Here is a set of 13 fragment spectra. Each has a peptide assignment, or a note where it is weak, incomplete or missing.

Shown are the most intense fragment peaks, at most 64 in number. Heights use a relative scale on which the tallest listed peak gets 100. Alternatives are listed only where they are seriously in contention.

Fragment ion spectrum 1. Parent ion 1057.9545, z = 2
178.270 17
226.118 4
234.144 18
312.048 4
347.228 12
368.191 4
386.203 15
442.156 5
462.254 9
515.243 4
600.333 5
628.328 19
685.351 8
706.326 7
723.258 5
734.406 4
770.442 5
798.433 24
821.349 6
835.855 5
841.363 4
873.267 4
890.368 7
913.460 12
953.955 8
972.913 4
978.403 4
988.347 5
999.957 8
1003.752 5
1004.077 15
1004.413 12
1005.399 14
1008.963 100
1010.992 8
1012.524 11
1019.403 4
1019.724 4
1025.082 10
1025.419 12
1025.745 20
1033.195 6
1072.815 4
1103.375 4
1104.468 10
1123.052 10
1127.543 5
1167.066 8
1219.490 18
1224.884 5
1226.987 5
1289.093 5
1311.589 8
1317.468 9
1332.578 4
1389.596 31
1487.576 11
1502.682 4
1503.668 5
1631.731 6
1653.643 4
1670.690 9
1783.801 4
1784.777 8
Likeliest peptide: KAADELGIDVDS[Phospho]DEDDISK (confident)
Mass error: +0.2 ppm
Cleavages seen: 13 of 18
Residues whose order the peaks leave open: K1-D4, E14-D15, S18-K19
Fragment assignments:
178.270 17 n/a
226.118 4 n/a
234.144 18 y2
312.048 4 n/a
347.228 12 y3
368.191 4 b4-H2O
386.203 15 b4
442.156 5 n/a
462.254 9 y4
515.243 4 b5
600.333 5 a6
628.328 19 b6
685.351 8 b7
706.326 7 y6
723.258 5 n/a
734.406 4 n/a
770.442 5 a8
798.433 24 b8
821.349 6 y7
835.855 5 b16-H3PO4 2+
841.363 4 n/a
873.267 4 n/a
890.368 7 y8-H3PO4
913.460 12 b9
953.955 8 n/a
972.913 4 n/a
978.403 4 n/a
988.347 5 y8
999.957 8 n/a
1003.752 5 n/a
1004.077 15 n/a
1004.413 12 n/a
1005.399 14 y9-H3PO4
1008.963 100 parent-H3PO4 2+
1010.992 8 n/a
1012.524 11 b10
1019.403 4 n/a
1019.724 4 n/a
1025.082 10 n/a
1025.419 12 n/a
1025.745 20 n/a
1033.195 6 n/a
1072.815 4 n/a
1103.375 4 y9
1104.468 10 y10-H3PO4
1123.052 10 n/a
1127.543 5 n/a
1167.066 8 n/a
1219.490 18 y11-H3PO4
1224.884 5 n/a
1226.987 5 n/a
1289.093 5 n/a
1311.589 8 n/a
1317.468 9 y11
1332.578 4 y12-H3PO4
1389.596 31 y13-H3PO4
1487.576 11 y13
1502.682 4 y14-H3PO4
1503.668 5 y14-H3PO4 isotope
1631.731 6 y15-H3PO4
1653.643 4 b15
1670.690 9 b16-H3PO4
1783.801 4 n/a
1784.777 8 n/a

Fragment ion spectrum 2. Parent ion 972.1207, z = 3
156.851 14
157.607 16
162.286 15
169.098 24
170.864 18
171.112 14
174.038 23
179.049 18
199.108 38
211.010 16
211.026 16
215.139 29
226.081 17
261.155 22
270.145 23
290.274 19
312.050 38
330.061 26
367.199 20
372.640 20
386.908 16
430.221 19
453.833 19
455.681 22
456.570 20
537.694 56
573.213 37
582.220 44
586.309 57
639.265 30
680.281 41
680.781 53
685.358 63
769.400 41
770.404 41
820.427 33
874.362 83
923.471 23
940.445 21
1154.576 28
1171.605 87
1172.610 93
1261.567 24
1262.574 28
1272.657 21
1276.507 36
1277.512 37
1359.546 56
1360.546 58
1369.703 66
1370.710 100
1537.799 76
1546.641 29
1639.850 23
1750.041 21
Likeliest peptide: unknown

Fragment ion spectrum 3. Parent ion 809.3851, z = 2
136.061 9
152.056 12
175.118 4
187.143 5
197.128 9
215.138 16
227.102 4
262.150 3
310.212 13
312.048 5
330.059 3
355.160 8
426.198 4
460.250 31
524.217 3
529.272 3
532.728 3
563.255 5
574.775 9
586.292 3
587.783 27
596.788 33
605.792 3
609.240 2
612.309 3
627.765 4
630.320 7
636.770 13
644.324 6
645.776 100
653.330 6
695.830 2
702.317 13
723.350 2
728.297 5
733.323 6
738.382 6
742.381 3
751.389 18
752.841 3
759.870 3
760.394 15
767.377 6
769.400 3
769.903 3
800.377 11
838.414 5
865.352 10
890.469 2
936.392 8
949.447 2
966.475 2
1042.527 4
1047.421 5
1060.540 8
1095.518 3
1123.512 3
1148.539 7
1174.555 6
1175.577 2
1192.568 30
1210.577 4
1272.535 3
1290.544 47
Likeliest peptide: LTIPEQAHTS[Phospho]PTSR (confident)
Mass error: -0.2 ppm
Cleavages seen: 10 of 13
Residues whose order the peaks leave open: P4-E5, T9-S10, P11-T12
Fragment assignments:
136.061 9 n/a
152.056 12 n/a
175.118 4 y1
187.143 5 a2
197.128 9 b2-H2O
215.138 16 b2
227.102 4 int. PE
262.150 3 y2
310.212 13 b3-H2O
312.048 5 n/a
330.059 3 n/a
355.160 8 int. PEQ
426.198 4 int. PEQA
460.250 31 y4
524.217 3 y9-NH3 2+
529.272 3 y5-H3PO4
532.728 3 y9 2+
563.255 5 int. PEQAH
574.775 9 n/a
586.292 3 n/a
587.783 27 n/a
596.788 33 y11-H3PO4 2+
605.792 3 n/a
609.240 2 y5-H2O
612.309 3 n/a
627.765 4 n/a
630.320 7 y6-H3PO4
636.770 13 y11-H2O 2+
644.324 6 n/a
645.776 100 y11 2+
653.330 6 y12-H3PO4 2+
695.830 2 n/a
702.317 13 y12 2+
723.350 2 n/a
728.297 5 y6
733.323 6 n/a
738.382 6 n/a
742.381 3 n/a
751.389 18 n/a
752.841 3 y13 2+
759.870 3 n/a
760.394 15 parent-H3PO4 2+
767.377 6 y7-H3PO4
769.400 3 n/a
769.903 3 n/a
800.377 11 parent-H2O 2+
838.414 5 y8-H3PO4
865.352 10 y7
890.469 2 b8
936.392 8 y8
949.447 2 n/a
966.475 2 y9-H3PO4
1042.527 4 n/a
1047.421 5 y9-NH3
1060.540 8 b10-H3PO4
1095.518 3 y10-H3PO4
1123.512 3 n/a
1148.539 7 n/a
1174.555 6 n/a
1175.577 2 n/a
1192.568 30 y11-H3PO4
1210.577 4 n/a
1272.535 3 y11-H2O
1290.544 47 y11

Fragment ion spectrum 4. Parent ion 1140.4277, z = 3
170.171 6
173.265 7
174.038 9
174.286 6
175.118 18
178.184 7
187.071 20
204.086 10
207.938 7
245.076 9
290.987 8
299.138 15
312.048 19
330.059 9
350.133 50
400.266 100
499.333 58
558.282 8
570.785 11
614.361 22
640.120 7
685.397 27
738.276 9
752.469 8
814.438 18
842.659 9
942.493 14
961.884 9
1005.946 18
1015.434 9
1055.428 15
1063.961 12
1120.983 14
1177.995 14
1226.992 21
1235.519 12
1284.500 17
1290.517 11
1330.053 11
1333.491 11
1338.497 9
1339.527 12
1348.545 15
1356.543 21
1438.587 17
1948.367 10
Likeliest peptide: unassigned

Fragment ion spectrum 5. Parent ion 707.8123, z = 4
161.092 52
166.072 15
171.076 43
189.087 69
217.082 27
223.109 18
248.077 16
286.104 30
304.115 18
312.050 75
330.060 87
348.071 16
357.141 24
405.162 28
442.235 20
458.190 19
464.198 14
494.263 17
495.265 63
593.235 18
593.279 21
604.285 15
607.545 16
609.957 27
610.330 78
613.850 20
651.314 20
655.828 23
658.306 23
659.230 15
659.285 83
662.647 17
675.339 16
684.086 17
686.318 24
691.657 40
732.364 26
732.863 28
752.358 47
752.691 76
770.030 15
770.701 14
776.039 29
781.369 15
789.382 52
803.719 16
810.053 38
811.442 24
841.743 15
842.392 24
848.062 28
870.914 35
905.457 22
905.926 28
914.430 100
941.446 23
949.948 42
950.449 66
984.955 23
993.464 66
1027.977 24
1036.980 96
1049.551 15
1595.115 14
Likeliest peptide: STDTAS[Phospho]LSSASYNNYHTHHTAANLGK (likely); else STDTASLS[Phospho]SASYNNYHTHHTAANLGK (unlikely)
Fragment assignments under the best match:
161.092 52 a2
166.072 15 n/a
171.076 43 b2-H2O
189.087 69 b2
217.082 27 int. TD
223.109 18 n/a
248.077 16 n/a
286.104 30 b3-H2O
304.115 18 b3
312.050 75 n/a
330.060 87 n/a
348.071 16 n/a
357.141 24 n/a
405.162 28 b4
442.235 20 n/a
458.190 19 b5-H2O
464.198 14 n/a
494.263 17 n/a
495.265 63 n/a
593.235 18 n/a
593.279 21 n/a
604.285 15 n/a
607.545 16 n/a
609.957 27 y16 3+
610.330 78 n/a
613.850 20 n/a
651.314 20 n/a
655.828 23 n/a
658.306 23 b7-H3PO4
659.230 15 n/a
659.285 83 n/a
662.647 17 y18 3+
675.339 16 y12 2+
684.086 17 n/a
686.318 24 n/a
691.657 40 y19 3+
732.364 26 y13 2+
732.863 28 y13 2+ isotope
752.358 47 n/a
752.691 76 n/a
770.030 15 n/a
770.701 14 n/a
776.039 29 n/a
781.369 15 n/a
789.382 52 y14 2+
803.719 16 n/a
810.053 38 n/a
811.442 24 y8
841.743 15 n/a
842.392 24 n/a
848.062 28 n/a
870.914 35 y15 2+
905.457 22 n/a
905.926 28 n/a
914.430 100 y16 2+
941.446 23 n/a
949.948 42 y17 2+
950.449 66 y17 2+ isotope
984.955 23 y18-NH3 2+
993.464 66 y18 2+
1027.977 24 y19-H2O 2+
1036.980 96 y19 2+
1049.551 15 y10
1595.115 14 n/a

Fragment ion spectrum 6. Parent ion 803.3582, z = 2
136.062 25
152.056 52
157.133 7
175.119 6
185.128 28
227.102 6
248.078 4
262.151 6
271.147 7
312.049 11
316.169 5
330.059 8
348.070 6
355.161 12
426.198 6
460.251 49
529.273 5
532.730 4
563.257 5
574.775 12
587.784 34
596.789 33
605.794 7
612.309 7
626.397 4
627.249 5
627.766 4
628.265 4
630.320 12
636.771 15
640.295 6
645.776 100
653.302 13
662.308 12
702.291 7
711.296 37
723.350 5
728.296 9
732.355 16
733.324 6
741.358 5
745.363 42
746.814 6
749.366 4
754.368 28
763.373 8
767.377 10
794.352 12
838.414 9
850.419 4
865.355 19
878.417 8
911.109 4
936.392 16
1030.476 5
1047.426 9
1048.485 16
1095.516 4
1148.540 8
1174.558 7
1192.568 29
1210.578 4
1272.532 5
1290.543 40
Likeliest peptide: LAMPEQAHTS[Phospho]PTSR (confident)
Mass error: +0.0 ppm
Cleavages seen: 11 of 13
Residues whose order the peaks leave open: P4-E5, P11-T12
Fragment assignments:
136.062 25 n/a
152.056 52 n/a
157.133 7 a2
175.119 6 y1
185.128 28 b2
227.102 6 int. PE
248.078 4 n/a
262.151 6 y2
271.147 7 n/a
312.049 11 n/a
316.169 5 b3
330.059 8 n/a
348.070 6 n/a
355.161 12 int. PEQ
426.198 6 int. PEQA
460.251 49 y4
529.273 5 y5-H3PO4
532.730 4 y9 2+
563.257 5 int. PEQAH
574.775 12 n/a
587.784 34 n/a
596.789 33 y11-H3PO4 2+
605.794 7 n/a
612.309 7 n/a
626.397 4 n/a
627.249 5 y5
627.766 4 n/a
628.265 4 n/a
630.320 12 y6-H3PO4
636.771 15 y11-H2O 2+
640.295 6 n/a
645.776 100 y11 2+
653.302 13 n/a
662.308 12 y12-H3PO4 2+
702.291 7 y12-H2O 2+
711.296 37 y12 2+
723.350 5 b7-H2O
728.296 9 y6
732.355 16 n/a
733.324 6 n/a
741.358 5 b7
745.363 42 n/a
746.814 6 y13 2+
749.366 4 n/a
754.368 28 parent-H3PO4 2+
763.373 8 n/a
767.377 10 y7-H3PO4
794.352 12 parent-H2O 2+
838.414 9 y8-H3PO4
850.419 4 a8
865.355 19 y7
878.417 8 b8
911.109 4 n/a
936.392 16 y8
1030.476 5 n/a
1047.426 9 y9-NH3
1048.485 16 b10-H3PO4
1095.516 4 y10-H3PO4
1148.540 8 n/a
1174.558 7 n/a
1192.568 29 y11-H3PO4
1210.578 4 n/a
1272.532 5 y11-H2O
1290.543 40 y11

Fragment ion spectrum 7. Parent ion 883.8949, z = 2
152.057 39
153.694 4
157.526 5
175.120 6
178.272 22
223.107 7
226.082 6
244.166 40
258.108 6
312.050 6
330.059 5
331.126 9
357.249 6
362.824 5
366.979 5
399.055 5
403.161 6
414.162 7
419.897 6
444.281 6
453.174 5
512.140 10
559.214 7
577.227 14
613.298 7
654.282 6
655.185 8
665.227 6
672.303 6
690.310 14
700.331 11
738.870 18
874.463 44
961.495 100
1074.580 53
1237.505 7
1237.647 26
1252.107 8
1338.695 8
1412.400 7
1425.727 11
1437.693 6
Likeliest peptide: S[Phospho]SSSTYLSGSSQASLPK (possible); else SS[Phospho]SSTYLSGSSQASLPK (unlikely); else SSS[Phospho]STYLSGSSQASLPK (unlikely)
Fragment assignments under the best match:
152.057 39 n/a
153.694 4 n/a
157.526 5 n/a
175.120 6 n/a
178.272 22 n/a
223.107 7 n/a
226.082 6 n/a
244.166 40 y2
258.108 6 n/a
312.050 6 n/a
330.059 5 n/a
331.126 9 b4-H3PO4
357.249 6 y3
362.824 5 n/a
366.979 5 n/a
399.055 5 n/a
403.161 6 n/a
414.162 7 n/a
419.897 6 n/a
444.281 6 y4
453.174 5 n/a
512.140 10 b5-H2O
559.214 7 n/a
577.227 14 n/a
613.298 7 n/a
654.282 6 n/a
655.185 8 n/a
665.227 6 n/a
672.303 6 n/a
690.310 14 n/a
700.331 11 n/a
738.870 18 n/a
874.463 44 y9
961.495 100 y10
1074.580 53 y11
1237.505 7 n/a
1237.647 26 y12
1252.107 8 n/a
1338.695 8 y13
1412.400 7 n/a
1425.727 11 y14
1437.693 6 n/a

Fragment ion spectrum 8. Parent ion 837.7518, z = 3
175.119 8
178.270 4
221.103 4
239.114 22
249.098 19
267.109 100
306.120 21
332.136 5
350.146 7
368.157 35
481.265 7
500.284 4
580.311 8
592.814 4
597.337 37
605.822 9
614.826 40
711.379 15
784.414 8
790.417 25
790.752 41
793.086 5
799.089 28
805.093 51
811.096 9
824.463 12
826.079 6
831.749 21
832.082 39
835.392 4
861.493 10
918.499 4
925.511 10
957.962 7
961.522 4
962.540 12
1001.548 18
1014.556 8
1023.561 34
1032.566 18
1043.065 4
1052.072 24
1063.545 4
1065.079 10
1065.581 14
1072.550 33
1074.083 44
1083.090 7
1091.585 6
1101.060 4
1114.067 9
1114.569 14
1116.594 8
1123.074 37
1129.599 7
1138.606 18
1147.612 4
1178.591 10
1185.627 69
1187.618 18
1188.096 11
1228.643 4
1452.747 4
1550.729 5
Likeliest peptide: HETPLNIRPTS[Phospho]PYTLNPPVER (probable); else HETPLNIRPT[Phospho]SPYTLNPPVER (unlikely)
Mass error: +0.7 ppm
Cleavages seen: 11 of 20
Residues whose order the peaks leave open: H1-E2, P4-R8, P9-T10, P12-Y13, P18-E20
Fragment assignments under the best match:
175.119 8 y1
178.270 4 n/a
221.103 4 n/a
239.114 22 a2
249.098 19 b2-H2O
267.109 100 b2
306.120 21 n/a
332.136 5 n/a
350.146 7 b3-H2O
368.157 35 b3
481.265 7 b8 2+
500.284 4 y4
580.311 8 b10 2+
592.814 4 n/a
597.337 37 y5
605.822 9 n/a
614.826 40 b11-H3PO4 2+
711.379 15 y6
784.414 8 n/a
790.417 25 n/a
790.752 41 n/a
793.086 5 n/a
799.089 28 n/a
805.093 51 parent-H3PO4 3+
811.096 9 n/a
824.463 12 y7
826.079 6 n/a
831.749 21 parent-H2O 3+
832.082 39 parent-NH3 3+
835.392 4 b14-H2O 2+
861.493 10 n/a
918.499 4 y16-H3PO4 2+
925.511 10 y8
957.962 7 b16 2+
961.522 4 b8
962.540 12 n/a
1001.548 18 n/a
1014.556 8 n/a
1023.561 34 y18-H3PO4 2+
1032.566 18 n/a
1043.065 4 n/a
1052.072 24 n/a
1063.545 4 y18-H2O 2+
1065.079 10 n/a
1065.581 14 n/a
1072.550 33 y18 2+
1074.083 44 y19-H3PO4 2+
1083.090 7 n/a
1091.585 6 n/a
1101.060 4 n/a
1114.067 9 y19-H2O 2+
1114.569 14 y19-NH3 2+
1116.594 8 n/a
1123.074 37 y19 2+
1129.599 7 n/a
1138.606 18 y20-H3PO4 2+
1147.612 4 n/a
1178.591 10 y20-H2O 2+
1185.627 69 y10
1187.618 18 n/a
1188.096 11 n/a
1228.643 4 b11-H3PO4
1452.747 4 y13-H3PO4
1550.729 5 y13

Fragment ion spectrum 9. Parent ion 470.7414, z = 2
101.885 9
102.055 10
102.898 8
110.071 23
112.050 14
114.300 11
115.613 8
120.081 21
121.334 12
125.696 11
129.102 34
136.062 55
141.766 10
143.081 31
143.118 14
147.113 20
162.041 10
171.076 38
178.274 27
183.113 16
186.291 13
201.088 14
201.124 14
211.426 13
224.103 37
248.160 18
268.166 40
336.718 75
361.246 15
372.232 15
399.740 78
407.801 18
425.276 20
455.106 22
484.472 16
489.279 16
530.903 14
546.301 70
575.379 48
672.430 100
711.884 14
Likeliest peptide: S[Phospho]TPTLITK (likely); else ST[Phospho]PTLITK (unlikely)
Fragment assignments under the best match:
101.885 9 n/a
102.055 10 n/a
102.898 8 n/a
110.071 23 n/a
112.050 14 n/a
114.300 11 n/a
115.613 8 n/a
120.081 21 n/a
121.334 12 n/a
125.696 11 n/a
129.102 34 y1-H2O
136.062 55 n/a
141.766 10 n/a
143.081 31 n/a
143.118 14 n/a
147.113 20 y1
162.041 10 n/a
171.076 38 b2-H3PO4
178.274 27 n/a
183.113 16 n/a
186.291 13 n/a
201.088 14 n/a
201.124 14 n/a
211.426 13 n/a
224.103 37 n/a
248.160 18 y2
268.166 40 n/a
336.718 75 y6 2+
361.246 15 y3
372.232 15 n/a
399.740 78 n/a
407.801 18 n/a
425.276 20 int. PTLI
455.106 22 n/a
484.472 16 n/a
489.279 16 n/a
530.903 14 n/a
546.301 70 n/a
575.379 48 y5
672.430 100 y6
711.884 14 n/a

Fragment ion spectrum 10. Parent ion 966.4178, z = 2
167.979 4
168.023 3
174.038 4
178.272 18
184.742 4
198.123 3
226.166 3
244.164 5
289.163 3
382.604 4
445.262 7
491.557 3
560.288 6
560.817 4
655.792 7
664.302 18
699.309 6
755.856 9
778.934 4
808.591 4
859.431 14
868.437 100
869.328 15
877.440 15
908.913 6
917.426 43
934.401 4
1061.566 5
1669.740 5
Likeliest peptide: no reliable match

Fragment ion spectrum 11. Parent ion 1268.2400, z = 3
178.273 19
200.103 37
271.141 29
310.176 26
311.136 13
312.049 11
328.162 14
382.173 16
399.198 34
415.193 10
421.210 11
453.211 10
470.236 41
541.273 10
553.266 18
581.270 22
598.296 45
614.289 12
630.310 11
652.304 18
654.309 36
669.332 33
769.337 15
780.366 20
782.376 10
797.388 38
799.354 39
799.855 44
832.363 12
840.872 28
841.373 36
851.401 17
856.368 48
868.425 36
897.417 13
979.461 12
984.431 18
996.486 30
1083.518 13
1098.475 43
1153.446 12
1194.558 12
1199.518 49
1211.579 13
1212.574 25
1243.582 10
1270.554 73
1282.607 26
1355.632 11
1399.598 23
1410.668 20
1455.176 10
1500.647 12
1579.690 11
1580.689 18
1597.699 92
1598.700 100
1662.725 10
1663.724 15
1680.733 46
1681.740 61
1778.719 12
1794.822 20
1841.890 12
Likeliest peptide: AQAQAQAQAQSQAQTSIEALT[Phospho]PTEATNQSDTNEYK (confident)
Mass error: +0.4 ppm
Cleavages seen: 26 of 34
Residues whose order the peaks leave open: A1-Q2, T15-L20, N32-E33, Y34-K35
Fragment assignments:
178.273 19 n/a
200.103 37 b2
271.141 29 b3
310.176 26 y2
311.136 13 n/a
312.049 11 n/a
328.162 14 int. QAQ
382.173 16 b4-NH3
399.198 34 b4
415.193 10 int. QAQS
421.210 11 y3-H2O
453.211 10 b5-NH3
470.236 41 b5
541.273 10 n/a
553.266 18 y4
581.270 22 b6-NH3
598.296 45 b6
614.289 12 n/a
630.310 11 n/a
652.304 18 b7-NH3
654.309 36 y5
669.332 33 b7
769.337 15 y6
780.366 20 b8-NH3
782.376 10 n/a
797.388 38 b8
799.354 39 y14 2+
799.855 44 y14 2+ isotope
832.363 12 n/a
840.872 28 y15-H3PO4 2+
841.373 36 y15-H3PO4 2+ isotope
851.401 17 b9-NH3
856.368 48 y7
868.425 36 b9
897.417 13 y16-H3PO4 2+
979.461 12 b10-NH3
984.431 18 y8
996.486 30 b10
1083.518 13 b11
1098.475 43 y9
1153.446 12 n/a
1194.558 12 b12-NH3
1199.518 49 y10
1211.579 13 b12
1212.574 25 n/a
1243.582 10 n/a
1270.554 73 y11
1282.607 26 b13
1355.632 11 n/a
1399.598 23 y12
1410.668 20 b14
1455.176 10 n/a
1500.647 12 y13
1579.690 11 y14-H2O
1580.689 18 y14-H2O isotope
1597.699 92 y14
1598.700 100 y14 isotope
1662.725 10 n/a
1663.724 15 n/a
1680.733 46 y15-H3PO4
1681.740 61 y15-H3PO4 isotope
1778.719 12 y15
1794.822 20 n/a
1841.890 12 n/a

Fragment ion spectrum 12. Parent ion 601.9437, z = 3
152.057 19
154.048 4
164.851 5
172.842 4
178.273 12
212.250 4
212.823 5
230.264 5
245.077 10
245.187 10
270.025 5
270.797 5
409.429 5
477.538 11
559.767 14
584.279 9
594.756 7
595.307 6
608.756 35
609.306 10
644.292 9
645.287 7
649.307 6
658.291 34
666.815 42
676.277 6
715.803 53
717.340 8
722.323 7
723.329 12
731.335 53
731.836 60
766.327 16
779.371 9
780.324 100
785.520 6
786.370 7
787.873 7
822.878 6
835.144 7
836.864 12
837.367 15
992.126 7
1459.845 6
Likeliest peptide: AHRQSS[Phospho]HFGQVDEII (possible); else AHRQS[Phospho]SHFGQVDEII (possible)
Fragment assignments under the best match:
152.057 19 n/a
154.048 4 n/a
164.851 5 n/a
172.842 4 n/a
178.273 12 n/a
212.250 4 n/a
212.823 5 n/a
230.264 5 n/a
245.077 10 int. DE
245.187 10 y2
270.025 5 n/a
270.797 5 n/a
409.429 5 n/a
477.538 11 n/a
559.767 14 b10-H3PO4 2+
584.279 9 n/a
594.756 7 n/a
595.307 6 n/a
608.756 35 b10 2+
609.306 10 b11-H3PO4 2+
644.292 9 n/a
645.287 7 n/a
649.307 6 n/a
658.291 34 b11 2+
666.815 42 b12-H3PO4 2+
676.277 6 n/a
715.803 53 b12 2+
717.340 8 n/a
722.323 7 n/a
723.329 12 n/a
731.335 53 b13-H3PO4 2+
731.836 60 b13-H3PO4 2+ isotope
766.327 16 n/a
779.371 9 n/a
780.324 100 b13 2+
785.520 6 n/a
786.370 7 b7-H3PO4
787.873 7 b14-H3PO4 2+
822.878 6 n/a
835.144 7 n/a
836.864 12 b14 2+
837.367 15 b14 2+ isotope
992.126 7 n/a
1459.845 6 n/a

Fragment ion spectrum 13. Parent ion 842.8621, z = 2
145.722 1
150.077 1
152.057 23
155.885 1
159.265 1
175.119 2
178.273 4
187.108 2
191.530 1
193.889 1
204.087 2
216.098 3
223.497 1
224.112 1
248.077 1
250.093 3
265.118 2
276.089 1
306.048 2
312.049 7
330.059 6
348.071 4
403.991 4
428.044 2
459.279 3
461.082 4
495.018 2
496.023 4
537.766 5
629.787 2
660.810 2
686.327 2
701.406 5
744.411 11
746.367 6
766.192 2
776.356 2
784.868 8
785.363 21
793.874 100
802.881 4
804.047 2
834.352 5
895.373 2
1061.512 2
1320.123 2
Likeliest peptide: NTLS[Phospho]DEEDLEQRR (confident)
Mass error: -0.3 ppm
Cleavages seen: 5 of 12
Residues whose order the peaks leave open: N1-T2, L3-D5, E6-D8, L9-E10, Q11-R12
Fragment assignments:
145.722 1 n/a
150.077 1 n/a
152.057 23 n/a
155.885 1 n/a
159.265 1 n/a
175.119 2 y1
178.273 4 n/a
187.108 2 n/a
191.530 1 n/a
193.889 1 n/a
204.087 2 n/a
216.098 3 b2
223.497 1 n/a
224.112 1 n/a
248.077 1 n/a
250.093 3 n/a
265.118 2 n/a
276.089 1 n/a
306.048 2 n/a
312.049 7 n/a
330.059 6 n/a
348.071 4 n/a
403.991 4 n/a
428.044 2 n/a
459.279 3 y3
461.082 4 n/a
495.018 2 n/a
496.023 4 n/a
537.766 5 y8 2+
629.787 2 y10-H3PO4 2+
660.810 2 n/a
686.327 2 y11-H3PO4 2+
701.406 5 y5
744.411 11 n/a
746.367 6 n/a
766.192 2 n/a
776.356 2 n/a
784.868 8 n/a
785.363 21 n/a
793.874 100 parent-H3PO4 2+
802.881 4 n/a
804.047 2 n/a
834.352 5 parent-NH3 2+
895.373 2 n/a
1061.512 2 n/a
1320.123 2 n/a

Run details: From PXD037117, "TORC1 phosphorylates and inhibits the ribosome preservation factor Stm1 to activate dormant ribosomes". The study's record names Saccharomyces cerevisiae and Homo sapiens. Run on Orbitrap Fusion Lumos.